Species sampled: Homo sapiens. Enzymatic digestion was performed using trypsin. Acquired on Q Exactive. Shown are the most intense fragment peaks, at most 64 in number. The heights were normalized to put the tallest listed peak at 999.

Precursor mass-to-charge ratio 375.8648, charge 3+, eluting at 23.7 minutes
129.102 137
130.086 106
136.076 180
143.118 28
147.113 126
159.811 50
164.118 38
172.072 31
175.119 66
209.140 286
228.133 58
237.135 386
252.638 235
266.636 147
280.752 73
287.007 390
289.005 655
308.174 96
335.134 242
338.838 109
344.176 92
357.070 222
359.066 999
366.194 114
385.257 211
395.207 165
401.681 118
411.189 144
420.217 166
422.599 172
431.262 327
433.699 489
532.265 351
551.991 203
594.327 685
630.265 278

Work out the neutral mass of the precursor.
(m/z − 1.00728) × 3 = 1124.573 Da.

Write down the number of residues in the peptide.
10 residues.

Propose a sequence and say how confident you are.
HVASHYGNIK
Confidence in the match: 99%

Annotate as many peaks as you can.
129.10 -> y1-H2O; 130.09 -> y1-NH3; 136.08 -> immonium Y; 147.11 -> y1; 172.07 -> internal-GN; 209.14 -> a2; 228.13 -> internal-NI; 237.14 -> b2; 266.64 -> b5^2; 308.17 -> b3; 335.13 -> internal-YGN; 366.19 -> y6^2; 395.21 -> b4; 431.26 -> y4; 433.70 -> b8^2; 532.27 -> b5; 594.33 -> y5

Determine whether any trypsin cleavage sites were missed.
No missed cleavages.

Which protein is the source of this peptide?
Ankyrin-1 (ANK1, P16157), residues 706 to 715.

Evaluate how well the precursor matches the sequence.
Compared with the calculated m/z (375.8648), the error amounts to -0.1 ppm.

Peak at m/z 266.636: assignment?
The peak at m/z 266.636 is the ion b5^2, which here means the first 5 residues (HVASH), charge 2+.